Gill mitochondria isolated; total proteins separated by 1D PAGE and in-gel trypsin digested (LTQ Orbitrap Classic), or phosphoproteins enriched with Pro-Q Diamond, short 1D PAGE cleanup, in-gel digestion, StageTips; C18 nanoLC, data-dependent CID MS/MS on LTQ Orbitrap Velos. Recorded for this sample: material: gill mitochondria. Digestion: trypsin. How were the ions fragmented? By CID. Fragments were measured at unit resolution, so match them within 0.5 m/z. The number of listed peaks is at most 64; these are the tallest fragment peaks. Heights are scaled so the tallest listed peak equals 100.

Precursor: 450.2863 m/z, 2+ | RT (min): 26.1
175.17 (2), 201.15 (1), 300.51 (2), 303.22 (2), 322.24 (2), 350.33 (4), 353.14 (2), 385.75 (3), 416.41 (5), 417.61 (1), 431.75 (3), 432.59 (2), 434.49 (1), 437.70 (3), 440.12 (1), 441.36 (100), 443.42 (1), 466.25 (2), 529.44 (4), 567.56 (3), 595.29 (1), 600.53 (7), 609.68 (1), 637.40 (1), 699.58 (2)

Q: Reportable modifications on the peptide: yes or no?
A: No, nothing to report.

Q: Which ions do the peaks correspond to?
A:
175.17 y(1) +R
303.22 y(2) +K
416.41 y(3) +L
529.44 y(4) +L
600.53 y(5) +A
350.33 y(6) 2+ +V
385.75 y(7) 2+ +A
441.36 prec-H2O 2+
417.61 y(3) isotope

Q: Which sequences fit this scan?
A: EAVALLKR
Probability correct: 99%

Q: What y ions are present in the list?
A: y1, y2, y3, y4, y5, y6 and y7.

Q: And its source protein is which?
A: 60S ribosomal protein L4 (CGI_10006684, K1P8W6), residues 165 to 172; the same sequence is also encoded elsewhere (other genes: 5).

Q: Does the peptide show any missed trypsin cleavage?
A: n = 1; after K7.